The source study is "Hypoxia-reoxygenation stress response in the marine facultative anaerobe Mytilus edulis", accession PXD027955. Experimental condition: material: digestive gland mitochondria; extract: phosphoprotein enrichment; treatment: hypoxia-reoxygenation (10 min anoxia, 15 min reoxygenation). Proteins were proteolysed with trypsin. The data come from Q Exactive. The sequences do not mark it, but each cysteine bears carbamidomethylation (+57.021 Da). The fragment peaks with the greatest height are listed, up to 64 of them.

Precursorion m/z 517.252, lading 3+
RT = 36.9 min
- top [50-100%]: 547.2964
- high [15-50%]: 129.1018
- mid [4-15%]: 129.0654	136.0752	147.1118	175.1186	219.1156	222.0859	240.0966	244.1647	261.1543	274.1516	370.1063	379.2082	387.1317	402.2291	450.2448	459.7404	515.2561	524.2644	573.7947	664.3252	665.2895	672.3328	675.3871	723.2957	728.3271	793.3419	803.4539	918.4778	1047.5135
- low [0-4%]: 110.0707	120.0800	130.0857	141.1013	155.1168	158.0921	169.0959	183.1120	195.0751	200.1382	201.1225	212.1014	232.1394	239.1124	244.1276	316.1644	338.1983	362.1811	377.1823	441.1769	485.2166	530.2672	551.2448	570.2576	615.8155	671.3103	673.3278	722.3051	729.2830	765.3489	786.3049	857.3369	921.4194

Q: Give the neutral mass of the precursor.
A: 1548.734 Da, found by subtracting 1.00728 from the m/z and multiplying the difference by 3.

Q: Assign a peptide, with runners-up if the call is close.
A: QQM[Oxidation]VEDGAKPAFGR, firm

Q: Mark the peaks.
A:
* 547.2964 = y5
* 450.2448 = y4
* 387.1317 = b3-NH3
* 274.1516 = y5++
* 240.0966 = b2-NH3
* 524.2644 = y10++
* 459.7404 = y9++
* 573.7947 = y11++
* 402.2291 = y8++
* 379.2082 = y3
* 515.2561 = y10-H2O++
* 175.1186 = y1
* 803.4539 = y8
* 675.3871 = y6
* 918.4778 = y9
* 129.0654 = internal GA
* 1047.5135 = y10
* 239.1124 = b2-H2O
* 338.1983 = y6++
* 530.2672 = y5-NH3
* 169.0959 = internal PA
* 200.1382 = internal AK
* 857.3369 = b8-H2O
* 786.3049 = b7-H2O
* 729.2830 = b6-H2O
* 141.1013 = internal PA-CO
* 362.1811 = y3-NH3
* 120.0800 = immonium F
* 316.1644 = internal PAF
* 158.0921 = y1-NH3
* 485.2166 = b4-H2O
* 232.1394 = y2

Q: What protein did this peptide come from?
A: Hydroxysteroid dehydrogenase-like protein 2 (MEDL_53305, A0A8S3U654), residues 298 to 311.

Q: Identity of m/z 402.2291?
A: The annotation at m/z 402.2291 is y8++, which stands for the last 8 residues (GAKPAFGR), charge 2+.